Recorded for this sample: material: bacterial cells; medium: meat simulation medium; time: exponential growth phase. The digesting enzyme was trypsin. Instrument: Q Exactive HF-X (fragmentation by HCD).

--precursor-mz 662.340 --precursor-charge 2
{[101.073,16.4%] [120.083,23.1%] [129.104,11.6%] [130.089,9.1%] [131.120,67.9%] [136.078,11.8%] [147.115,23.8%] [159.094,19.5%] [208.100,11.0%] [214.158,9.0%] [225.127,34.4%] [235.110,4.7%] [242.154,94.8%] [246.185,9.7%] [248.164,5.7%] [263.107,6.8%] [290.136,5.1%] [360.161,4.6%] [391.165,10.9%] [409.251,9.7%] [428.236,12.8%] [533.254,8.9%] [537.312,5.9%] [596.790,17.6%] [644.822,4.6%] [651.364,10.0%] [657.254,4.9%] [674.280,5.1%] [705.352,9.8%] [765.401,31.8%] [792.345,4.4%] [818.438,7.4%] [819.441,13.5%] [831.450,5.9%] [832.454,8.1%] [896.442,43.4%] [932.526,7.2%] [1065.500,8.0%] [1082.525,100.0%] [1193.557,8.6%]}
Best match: LQWMNNQYVK, confident, 99%
Calculated mass: 1322.6441 Da
Cleavages seen: 7 of 9
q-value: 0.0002
Taxon: Brochothrix thermosphacta
Measured neutral mass: 1322.665 Da
Stretches of unproven order: L1-Q2
Interpreted peaks:
101.073,immonium Q
129.104,y(1)-H2O
130.089,y(1)-NH3
136.078,immonium Y
147.115,y(1)
159.094,immonium W
214.158,a(2)
225.127,b(2)-NH3
242.154,b(2)
246.185,y(2)
409.251,y(3)
428.236,b(3)
533.254,y(8)-NH3(2+)
537.312,y(4)
765.401,y(6)
896.442,y(7)
1065.500,y(8)-NH3
1082.525,y(8)
1193.557,y(9)-NH3